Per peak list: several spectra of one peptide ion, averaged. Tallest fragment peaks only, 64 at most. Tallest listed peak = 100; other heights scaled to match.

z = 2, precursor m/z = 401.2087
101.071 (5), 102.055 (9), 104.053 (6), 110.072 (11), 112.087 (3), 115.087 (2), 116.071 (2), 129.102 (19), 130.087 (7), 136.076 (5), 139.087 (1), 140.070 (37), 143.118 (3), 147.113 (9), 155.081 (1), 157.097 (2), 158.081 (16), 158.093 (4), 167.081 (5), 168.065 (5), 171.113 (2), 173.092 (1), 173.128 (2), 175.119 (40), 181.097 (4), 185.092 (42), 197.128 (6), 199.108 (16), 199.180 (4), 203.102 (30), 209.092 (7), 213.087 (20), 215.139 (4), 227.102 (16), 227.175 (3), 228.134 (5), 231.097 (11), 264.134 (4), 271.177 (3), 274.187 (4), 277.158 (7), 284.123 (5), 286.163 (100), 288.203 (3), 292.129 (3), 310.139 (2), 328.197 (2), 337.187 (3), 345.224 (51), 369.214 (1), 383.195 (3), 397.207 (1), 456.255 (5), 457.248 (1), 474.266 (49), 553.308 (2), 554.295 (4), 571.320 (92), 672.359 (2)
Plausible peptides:
1. ETPEGLR (very high)
PTMs: none
Elemental formula: C33H56N10O13
Share of listed intensity explained: 69%
Cleavages seen: 5 of 6
Protein match: ATP-dependent dethiobiotin synthetase BioD 2 (bioD2, P0A6E9)
Location: 46-52
Taxon: Escherichia coli
Residues whose order the peaks leave open: E1-T2
Ions assigned:
101.071 5 unassigned
102.055 9 a1
104.053 6 unassigned
110.072 11 unassigned
112.087 3 R-NH3 immonium
115.087 2 unassigned
116.071 2 unassigned
129.102 19 unassigned
130.087 7 unassigned
136.076 5 unassigned
139.087 1 unassigned
140.070 37 unassigned
143.118 3 int(GL-CO)
147.113 9 unassigned
155.081 1 unassigned
157.097 2 unassigned
158.081 16 unassigned
158.093 4 y1-NH3
167.081 5 unassigned
168.065 5 unassigned
171.113 2 int(GL)
173.092 1 unassigned
173.128 2 unassigned
175.119 40 y1
181.097 4 int(TP-H2O)
185.092 42 unassigned
197.128 6 unassigned
199.108 16 int(TP)
199.180 4 unassigned
203.102 30 a2
209.092 7 int(PE-H2O)
213.087 20 b2-H2O
215.139 4 unassigned
227.102 16 int(PE)
227.175 3 unassigned
228.134 5 unassigned
231.097 11 b2
264.134 4 unassigned
271.177 3 y2-NH3
274.187 4 unassigned
277.158 7 y5-H2O^2+
284.123 5 int(PEG)
286.163 100 y5^2+
288.203 3 y2
292.129 3 unassigned
310.139 2 b3-H2O
328.197 2 y3-NH3
337.187 3 unassigned
345.224 51 y3
369.214 1 unassigned
383.195 3 unassigned
397.207 1 int(PEGL)
456.255 5 y4-H2O
457.248 1 unassigned
474.266 49 y4
553.308 2 y5-H2O
554.295 4 y5-NH3
571.320 92 y5
672.359 2 unassigned

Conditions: Derived from Escherichia coli. MS2 fragmentation method: HCD.